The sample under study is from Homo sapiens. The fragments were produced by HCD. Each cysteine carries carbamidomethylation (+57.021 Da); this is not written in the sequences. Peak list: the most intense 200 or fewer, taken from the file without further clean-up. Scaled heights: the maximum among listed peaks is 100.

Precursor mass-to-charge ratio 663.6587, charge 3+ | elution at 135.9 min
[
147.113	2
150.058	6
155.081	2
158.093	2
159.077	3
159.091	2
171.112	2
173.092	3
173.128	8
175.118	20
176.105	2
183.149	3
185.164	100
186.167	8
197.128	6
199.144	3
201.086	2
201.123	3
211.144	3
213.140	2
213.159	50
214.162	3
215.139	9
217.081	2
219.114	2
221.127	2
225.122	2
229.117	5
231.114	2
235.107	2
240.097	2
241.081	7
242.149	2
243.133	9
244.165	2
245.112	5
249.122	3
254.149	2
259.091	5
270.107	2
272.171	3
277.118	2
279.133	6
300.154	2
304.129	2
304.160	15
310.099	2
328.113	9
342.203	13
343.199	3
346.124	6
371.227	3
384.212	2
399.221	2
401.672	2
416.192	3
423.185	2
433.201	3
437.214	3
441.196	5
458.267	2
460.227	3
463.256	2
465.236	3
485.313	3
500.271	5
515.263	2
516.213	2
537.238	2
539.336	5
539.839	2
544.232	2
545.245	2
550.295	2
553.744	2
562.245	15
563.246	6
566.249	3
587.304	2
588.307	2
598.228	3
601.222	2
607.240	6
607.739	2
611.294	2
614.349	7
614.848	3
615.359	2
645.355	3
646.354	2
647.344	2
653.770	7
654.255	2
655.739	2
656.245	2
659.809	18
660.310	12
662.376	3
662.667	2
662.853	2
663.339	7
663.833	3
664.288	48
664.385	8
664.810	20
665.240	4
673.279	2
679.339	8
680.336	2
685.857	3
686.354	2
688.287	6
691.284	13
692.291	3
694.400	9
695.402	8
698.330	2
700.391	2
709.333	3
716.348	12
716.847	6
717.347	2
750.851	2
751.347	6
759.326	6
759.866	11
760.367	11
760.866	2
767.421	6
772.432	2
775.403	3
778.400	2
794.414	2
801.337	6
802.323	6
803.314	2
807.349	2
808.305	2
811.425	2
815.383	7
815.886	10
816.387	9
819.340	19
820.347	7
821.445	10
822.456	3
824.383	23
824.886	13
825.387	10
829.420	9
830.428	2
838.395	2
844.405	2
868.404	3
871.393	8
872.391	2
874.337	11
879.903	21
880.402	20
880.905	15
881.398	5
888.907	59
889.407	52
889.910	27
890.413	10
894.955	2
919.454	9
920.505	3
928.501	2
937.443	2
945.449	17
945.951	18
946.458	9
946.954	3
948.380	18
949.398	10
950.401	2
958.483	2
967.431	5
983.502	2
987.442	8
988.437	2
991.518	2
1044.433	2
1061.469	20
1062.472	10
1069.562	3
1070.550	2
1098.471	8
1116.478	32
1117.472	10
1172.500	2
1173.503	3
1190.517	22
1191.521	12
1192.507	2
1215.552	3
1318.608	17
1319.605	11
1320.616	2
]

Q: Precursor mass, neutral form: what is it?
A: The neutral mass is 1987.954 Da, from (m/z − 1.00728) × 3.

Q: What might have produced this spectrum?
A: {"VLEESIKELEQEEEER": "99%"}

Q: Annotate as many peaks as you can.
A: y1+ 175.118, y2+ 304.160, y3+ 433.201, y4+ 562.245, y5+ 691.284, y6+ 819.340, y7+ 948.380, y8+ 1061.469, y9+ 1190.517, y10+ 1318.608, y10++ 659.809, y11++ 716.348, y12++ 759.866, y13++ 824.383, y14++ 888.907, y15++ 945.449, b2+ 213.159, b3+ 342.203, b8+ 928.501, y1-NH3+ 158.093, y4-H2O+ 544.232, y5-H2O+ 673.279, y6-H2O+ 801.337, y6-NH3+ 802.323, y8-NH3+ 1044.433, y9-H2O+ 1172.500, y12-NH3++ 751.347, y13-H2O++ 815.383, y14-H2O++ 879.903, a2+ 185.164, int SI-CO 173.128, int SI 201.123, int LE-CO 215.139, int ES 217.081, int LE-H2O 225.122, int EE-H2O 241.081, int LE 243.133, int EE 259.091, int EES-H2O 328.113, int EES 346.124, int IKE 371.227, int KELE 500.271, a2+ isotope 186.167, b2+ isotope 214.162, y4+ isotope 563.246, y10++ isotope 660.310, y5+ isotope 692.291, y11++ isotope 716.847, y11++ 2nd isotope 717.347, y12++ isotope 760.367, y12++ 2nd isotope 760.866, y13-H2O++ isotope 815.886, y13-H2O++ 2nd isotope 816.387, y6+ isotope 820.347, y13++ isotope 824.886, y13++ 2nd isotope 825.387, y14-H2O++ isotope 880.402, y14-H2O++ 2nd isotope 880.905, y14++ isotope 889.407, y14++ 2nd isotope 889.910, y14++ 3rd isotope 890.413, y15++ isotope 945.951, y15++ 2nd isotope 946.458, y15++ 3rd isotope 946.954, y8+ isotope 1062.472, y9-H2O+ isotope 1173.503, y9+ isotope 1191.521, y10+ isotope 1319.605, y10+ 2nd isotope 1320.616